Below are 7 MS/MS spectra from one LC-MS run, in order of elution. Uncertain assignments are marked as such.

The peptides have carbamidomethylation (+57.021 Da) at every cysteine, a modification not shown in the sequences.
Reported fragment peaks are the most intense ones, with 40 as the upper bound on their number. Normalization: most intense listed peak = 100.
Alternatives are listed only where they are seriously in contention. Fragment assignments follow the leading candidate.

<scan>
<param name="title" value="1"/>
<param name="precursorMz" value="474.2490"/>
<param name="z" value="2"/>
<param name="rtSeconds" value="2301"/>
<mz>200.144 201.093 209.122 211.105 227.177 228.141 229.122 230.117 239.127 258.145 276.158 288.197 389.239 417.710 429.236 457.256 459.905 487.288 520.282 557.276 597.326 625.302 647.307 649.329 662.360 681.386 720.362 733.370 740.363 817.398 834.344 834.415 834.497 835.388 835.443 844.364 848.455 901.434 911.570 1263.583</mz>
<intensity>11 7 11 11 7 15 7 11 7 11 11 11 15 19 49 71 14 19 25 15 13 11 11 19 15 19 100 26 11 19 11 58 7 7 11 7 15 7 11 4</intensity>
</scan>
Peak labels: 200.144 is a2, 211.105 is b2-NH3, 228.141 is b2, 258.145 is y2-H2O, 276.158 is y2, 389.239 is y3, 417.710 is y7++, 520.282 is y4, 649.329 is y5, 720.362 is y6, 817.398 is y7-NH3, 834.415 is y7
Proposed peptides:
1) LNAEMLEK (very high, 99%)
Calculated monoisotopic mass: 946.4794 Da
Mass error: +4.3 ppm
Explained intensity: 43%
Observed mass: 946.483 Da

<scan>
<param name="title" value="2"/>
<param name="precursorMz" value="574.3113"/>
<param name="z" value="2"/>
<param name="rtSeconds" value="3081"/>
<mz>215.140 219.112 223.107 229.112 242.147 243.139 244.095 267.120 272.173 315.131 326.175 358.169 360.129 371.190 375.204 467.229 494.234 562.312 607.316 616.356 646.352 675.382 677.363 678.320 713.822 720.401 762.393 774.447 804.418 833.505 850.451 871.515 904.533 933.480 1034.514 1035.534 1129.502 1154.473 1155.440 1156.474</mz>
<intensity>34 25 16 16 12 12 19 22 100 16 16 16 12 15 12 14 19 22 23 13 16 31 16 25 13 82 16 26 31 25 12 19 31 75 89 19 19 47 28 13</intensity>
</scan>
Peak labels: 244.095 is b2, 315.131 is b3, 494.234 is y4, 607.316 is y5, 720.401 is y6, 833.505 is y7, 904.533 is y8
Proposed peptides:
1) DQAIILMTSR (high, 85%)
2) none of these (very low, 15%)
Calculated monoisotopic mass: 1146.6067 Da
Mass error: +1.2 ppm
Explained intensity: 20%
Observed mass: 1146.608 Da

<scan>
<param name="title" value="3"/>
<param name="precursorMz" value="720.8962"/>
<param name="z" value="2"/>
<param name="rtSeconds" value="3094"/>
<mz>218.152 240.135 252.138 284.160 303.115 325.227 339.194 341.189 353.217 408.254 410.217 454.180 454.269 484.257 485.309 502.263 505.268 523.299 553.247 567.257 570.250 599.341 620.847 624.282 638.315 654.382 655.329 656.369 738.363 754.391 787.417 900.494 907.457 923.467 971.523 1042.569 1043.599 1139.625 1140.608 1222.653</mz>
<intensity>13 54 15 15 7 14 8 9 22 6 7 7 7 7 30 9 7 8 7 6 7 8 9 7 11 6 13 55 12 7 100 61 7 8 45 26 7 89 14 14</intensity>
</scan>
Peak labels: -
Proposed peptides: none found
Observed mass: 1439.778 Da

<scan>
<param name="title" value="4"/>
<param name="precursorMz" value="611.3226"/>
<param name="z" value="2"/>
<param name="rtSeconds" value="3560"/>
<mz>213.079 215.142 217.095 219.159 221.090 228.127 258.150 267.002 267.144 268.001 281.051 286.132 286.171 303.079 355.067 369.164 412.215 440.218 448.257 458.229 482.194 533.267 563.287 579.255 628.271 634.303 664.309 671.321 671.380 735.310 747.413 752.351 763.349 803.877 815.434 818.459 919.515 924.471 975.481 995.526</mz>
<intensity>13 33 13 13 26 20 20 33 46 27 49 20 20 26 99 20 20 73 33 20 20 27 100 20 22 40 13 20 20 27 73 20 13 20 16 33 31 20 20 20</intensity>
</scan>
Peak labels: -
Proposed peptides: unidentified
Observed mass: 1220.631 Da

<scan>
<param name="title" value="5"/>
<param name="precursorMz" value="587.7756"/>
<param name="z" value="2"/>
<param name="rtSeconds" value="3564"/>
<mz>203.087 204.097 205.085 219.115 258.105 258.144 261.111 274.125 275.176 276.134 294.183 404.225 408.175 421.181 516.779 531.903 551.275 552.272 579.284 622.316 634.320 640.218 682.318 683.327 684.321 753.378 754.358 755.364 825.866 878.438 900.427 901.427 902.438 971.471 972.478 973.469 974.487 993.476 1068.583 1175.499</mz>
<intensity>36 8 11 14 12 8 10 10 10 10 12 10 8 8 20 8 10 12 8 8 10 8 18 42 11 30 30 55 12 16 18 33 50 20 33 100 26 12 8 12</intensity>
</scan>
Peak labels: 203.087 is b2, 274.125 is b3, 294.183 is y2, 551.275 is y4, 682.318 is y5, 683.327 is y5 isotope, 753.378 is y6, 900.427 is y7, 901.427 is y7 isotope, 971.471 is y8, 972.478 is y8 isotope
Proposed peptides:
1) AMAFAMEQFK via the M+1 peak (high, 85%)
2) none of these (very low, 15%)
Calculated monoisotopic mass: 1172.5358 Da
Explained intensity: 34%
Observed mass: 1173.537 Da (M+1 peak)

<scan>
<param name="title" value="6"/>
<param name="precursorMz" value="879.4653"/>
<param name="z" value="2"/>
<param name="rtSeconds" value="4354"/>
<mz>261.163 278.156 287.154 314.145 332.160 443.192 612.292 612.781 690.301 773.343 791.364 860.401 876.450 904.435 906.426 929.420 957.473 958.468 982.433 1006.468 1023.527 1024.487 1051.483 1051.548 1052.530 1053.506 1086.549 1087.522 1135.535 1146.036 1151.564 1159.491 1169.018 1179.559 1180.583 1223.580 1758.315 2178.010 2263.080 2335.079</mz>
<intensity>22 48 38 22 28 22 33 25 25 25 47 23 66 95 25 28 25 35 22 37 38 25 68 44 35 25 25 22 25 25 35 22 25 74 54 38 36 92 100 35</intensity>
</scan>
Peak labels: -
Proposed peptides: none found
Observed mass: 1756.916 Da

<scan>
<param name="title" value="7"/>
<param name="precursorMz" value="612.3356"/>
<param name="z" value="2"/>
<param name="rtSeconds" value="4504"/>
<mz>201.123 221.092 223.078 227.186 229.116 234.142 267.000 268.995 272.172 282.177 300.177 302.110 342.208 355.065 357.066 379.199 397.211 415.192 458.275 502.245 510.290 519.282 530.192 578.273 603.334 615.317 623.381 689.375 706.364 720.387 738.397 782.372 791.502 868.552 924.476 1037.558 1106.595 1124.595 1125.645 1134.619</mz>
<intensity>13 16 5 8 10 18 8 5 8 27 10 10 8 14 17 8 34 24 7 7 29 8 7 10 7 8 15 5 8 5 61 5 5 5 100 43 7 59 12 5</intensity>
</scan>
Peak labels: -
Proposed peptides: no confident match
Observed mass: 1222.657 Da

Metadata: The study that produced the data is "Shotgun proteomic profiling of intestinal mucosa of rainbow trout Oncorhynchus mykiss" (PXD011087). The sample was sourced from Oncorhynchus mykiss. Sample details: material: posterior intestinal mucosa; treatment: mock exposure (sterile tryptic soya broth); time: 3 days post exposure; extract: FASP tryptic digest. Proteolysis was carried out with trypsin. Spectra were acquired on TripleTOF 5600.